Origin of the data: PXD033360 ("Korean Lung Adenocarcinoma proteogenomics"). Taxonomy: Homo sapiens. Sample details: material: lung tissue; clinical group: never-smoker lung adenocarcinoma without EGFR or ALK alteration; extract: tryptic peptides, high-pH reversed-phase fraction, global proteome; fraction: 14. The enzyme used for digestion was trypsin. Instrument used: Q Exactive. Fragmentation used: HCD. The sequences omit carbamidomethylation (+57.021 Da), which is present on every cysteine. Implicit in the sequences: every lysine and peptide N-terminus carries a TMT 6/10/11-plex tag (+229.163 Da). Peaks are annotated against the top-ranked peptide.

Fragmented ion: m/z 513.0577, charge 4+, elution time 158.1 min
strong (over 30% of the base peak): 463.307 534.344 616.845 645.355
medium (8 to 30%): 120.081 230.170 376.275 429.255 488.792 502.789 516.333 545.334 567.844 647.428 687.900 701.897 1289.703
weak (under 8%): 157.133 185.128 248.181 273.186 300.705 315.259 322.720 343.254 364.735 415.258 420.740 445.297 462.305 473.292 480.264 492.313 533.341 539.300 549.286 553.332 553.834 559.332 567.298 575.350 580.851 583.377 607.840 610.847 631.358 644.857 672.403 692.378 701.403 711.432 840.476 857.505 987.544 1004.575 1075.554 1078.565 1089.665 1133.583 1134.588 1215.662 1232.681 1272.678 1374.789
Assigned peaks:
- 376.275: y1 +K
- 463.307: y2 +S
- 534.344: y3 +A
- 647.428: y4 +L
- 343.254: b1 +I
- 300.705: b3^2+ +TR
- 364.735: b4^2+ +Q
- 857.505: b5 +E
- 429.255: b5^2+
- 1004.575: b6 +F
- 502.789: b6^2+
- 559.332: b7^2+ +I
- 1232.681: b8 +D
- 616.845: b8^2+
- 1289.703: b9 +G
- 645.355: b9^2+
- 701.897: b10^2+ +I
- 445.297: y2-18
- 516.333: y3-18
- 583.377: b3-17
- 711.432: b4-17
- 840.476: b5-17
- 420.740: b5-17^2+
- 987.544: b6-17
- 1215.662: b8-17
- 607.840: b8-18^2+
- 1272.678: b9-17
- 315.259: a1
- 157.133: int LA-28
- 185.128: int LA
- 120.081: imm. F
- 230.170: cleaved tag
Candidate sequences: {"ITRQEFIDGILASK": 0.99}
Modified residues: only the fixed ones | Precursor error: -0.9 ppm | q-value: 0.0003 | Organism: Homo sapiens | Measured neutral mass: 2048.202 Da | Order taken from the database: T2-R3